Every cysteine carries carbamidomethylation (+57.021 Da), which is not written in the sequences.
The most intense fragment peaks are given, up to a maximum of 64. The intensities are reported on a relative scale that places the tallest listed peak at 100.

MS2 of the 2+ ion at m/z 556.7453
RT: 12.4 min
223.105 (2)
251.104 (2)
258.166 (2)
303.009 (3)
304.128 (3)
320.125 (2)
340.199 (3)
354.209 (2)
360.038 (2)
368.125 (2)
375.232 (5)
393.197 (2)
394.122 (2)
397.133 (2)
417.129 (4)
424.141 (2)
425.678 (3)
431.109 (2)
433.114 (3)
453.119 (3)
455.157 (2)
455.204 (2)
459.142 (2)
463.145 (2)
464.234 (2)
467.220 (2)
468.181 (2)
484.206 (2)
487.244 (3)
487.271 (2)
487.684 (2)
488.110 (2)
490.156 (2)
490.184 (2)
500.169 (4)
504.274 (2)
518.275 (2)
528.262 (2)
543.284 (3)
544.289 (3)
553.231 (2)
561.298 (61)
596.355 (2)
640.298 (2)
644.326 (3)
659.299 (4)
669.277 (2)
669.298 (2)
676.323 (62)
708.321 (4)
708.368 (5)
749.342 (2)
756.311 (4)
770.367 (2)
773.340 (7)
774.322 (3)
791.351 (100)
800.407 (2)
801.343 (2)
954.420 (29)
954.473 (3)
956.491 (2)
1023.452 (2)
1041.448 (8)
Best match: ASYDDGETVR
How sure: 99%
Modifications: none
Formula: C45H69N13O20
Error: -1.9 ppm
Explained intensity: 71%
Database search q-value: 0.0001
Fragment annotation:
mz,ion
375.232,y3+
504.274,y4+
561.298,y5+
676.323,y6+
791.351,y7+
954.420,y8+
1041.448,y9+
487.244,y4-NH3+
543.284,y5-H2O+
659.299,y6-NH3+
773.340,y7-H2O+
774.322,y7-NH3+
304.128,b3-H2O+
251.104,internal SY
394.122,internal YDD

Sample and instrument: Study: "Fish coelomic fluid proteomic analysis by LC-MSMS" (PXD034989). Enzyme: trypsin. Data acquired on timsTOF Pro.